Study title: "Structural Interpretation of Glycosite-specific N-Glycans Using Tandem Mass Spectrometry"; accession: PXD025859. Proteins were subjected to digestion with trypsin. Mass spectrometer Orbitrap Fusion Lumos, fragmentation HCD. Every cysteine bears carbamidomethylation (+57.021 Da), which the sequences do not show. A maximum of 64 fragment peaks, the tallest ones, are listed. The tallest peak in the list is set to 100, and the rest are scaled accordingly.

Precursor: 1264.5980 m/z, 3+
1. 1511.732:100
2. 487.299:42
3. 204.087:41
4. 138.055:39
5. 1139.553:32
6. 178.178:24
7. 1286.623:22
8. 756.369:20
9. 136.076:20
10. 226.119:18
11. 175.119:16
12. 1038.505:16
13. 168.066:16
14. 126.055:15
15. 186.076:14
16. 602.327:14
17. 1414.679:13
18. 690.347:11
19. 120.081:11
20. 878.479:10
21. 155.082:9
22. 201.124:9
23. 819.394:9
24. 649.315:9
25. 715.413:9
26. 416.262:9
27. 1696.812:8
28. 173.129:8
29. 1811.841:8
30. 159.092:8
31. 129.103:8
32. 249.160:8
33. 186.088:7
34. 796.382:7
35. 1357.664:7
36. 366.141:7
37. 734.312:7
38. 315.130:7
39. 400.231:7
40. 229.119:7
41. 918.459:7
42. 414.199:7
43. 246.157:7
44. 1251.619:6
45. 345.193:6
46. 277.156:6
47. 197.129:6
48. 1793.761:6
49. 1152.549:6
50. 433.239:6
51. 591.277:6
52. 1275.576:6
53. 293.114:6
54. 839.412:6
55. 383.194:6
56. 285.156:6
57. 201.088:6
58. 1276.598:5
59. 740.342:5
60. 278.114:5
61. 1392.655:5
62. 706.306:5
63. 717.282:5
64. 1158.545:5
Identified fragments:
ion	m/z
y(1) +R	175.119
y(2) +A	246.157
y(4) +GL	416.262
y(5) +A	487.299
y(6) +D	602.327
y(7) +L	715.413
y(8) +Y	878.479
y(9) +C	1038.505
y(10) +T	1139.553
y(11) +F	1286.623
y(12) +A	1357.664
y(13) +G	1414.679
y(14) +P	1511.732
y(14) 2+	756.369
y(16) +GQ	1696.812
y(17) +D	1811.841
b(2) +IY	277.156
b(5) +EGQ	591.277
b(6) +V	690.347
b(7) +E	819.394
b(8) +V	918.459
b(12)	1275.576
a(2)	249.160
internal PG	155.082
internal SI-CO	173.129
internal GQ	186.088
internal SI	201.124
internal QP	226.119
internal VE	229.119
internal YN	278.114
internal GQV	285.156
internal YE	293.114
internal EGQ	315.130
internal EGQV	414.199
immonium F	120.081
immonium Y	136.076
Call: IYEGQVEVNGGEYNVESIDGQPGAFTCYLDAGLAR
How sure: high
Alternatives: n/a
PTMs: only the fixed ones; Molecular formula: C165H247N43O58S; Mass error: +7.9 ppm; Explained intensity: 64%; Source protein: Large ribosomal subunit protein uL18 (Rpl5, P47962); Protein positions: 118-152; Species: Mus musculus; Neutral mass: 3790.772 Da